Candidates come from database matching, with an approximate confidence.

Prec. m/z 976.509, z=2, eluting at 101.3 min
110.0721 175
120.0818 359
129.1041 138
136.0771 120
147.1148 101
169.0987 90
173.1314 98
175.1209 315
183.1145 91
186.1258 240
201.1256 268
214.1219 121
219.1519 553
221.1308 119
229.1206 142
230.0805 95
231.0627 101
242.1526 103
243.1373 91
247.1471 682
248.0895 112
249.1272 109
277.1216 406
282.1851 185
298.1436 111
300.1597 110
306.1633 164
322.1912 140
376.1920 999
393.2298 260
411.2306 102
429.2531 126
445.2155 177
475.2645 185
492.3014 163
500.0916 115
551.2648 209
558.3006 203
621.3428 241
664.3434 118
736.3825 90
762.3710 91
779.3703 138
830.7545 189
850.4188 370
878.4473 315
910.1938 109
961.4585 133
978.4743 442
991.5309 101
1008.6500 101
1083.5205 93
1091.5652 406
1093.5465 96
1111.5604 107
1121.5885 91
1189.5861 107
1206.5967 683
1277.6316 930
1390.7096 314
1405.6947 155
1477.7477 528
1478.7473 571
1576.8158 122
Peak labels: 175.1209 y1+ | 322.1912 y2+ | 393.2298 y3+ | 492.3014 y4+ | 621.3428 y5+ | 736.3825 y6+ | 850.4188 y7+ | 978.4743 y8+ | 1091.5652 y9+ | 1206.5967 y10+ | 1277.6316 y11+ | 1390.7096 y12+ | 1477.7477 y13+ | 1576.8158 y14+ | 247.1471 b2+ | 376.1920 b3+ | 475.2645 b4+ | 961.4585 y8-NH3+ | 219.1519 a2+ | 173.1314 internal SL-CO | 183.1145 internal SL-H2O | 201.1256 internal SL | 229.1206 internal EV | 230.0805 internal ND | 242.1526 internal LQ | 249.1272 internal FE-CO | 277.1216 internal FE | 300.1597 internal LAD | 120.0818 imm(F) | 1478.7473 y13+ M+1
Proposed peptide: VFEVSLADLQNDEVAFR
Conf.: 0.90
Modified residues: none; Monoisotopic mass: 1950.9687 Da; Explained intensity: 68%; Backbone bonds with an ion: 15 of 16; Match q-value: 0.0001

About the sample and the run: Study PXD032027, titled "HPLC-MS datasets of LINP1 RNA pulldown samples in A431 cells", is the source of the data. Biological source: Homo sapiens. Recorded for this sample: strain: A431; extract: RNA pulldown, in-gel tryptic digest. The proteins underwent trypsin digestion. Instrument used: Orbitrap Fusion. Fragmentation used: HCD.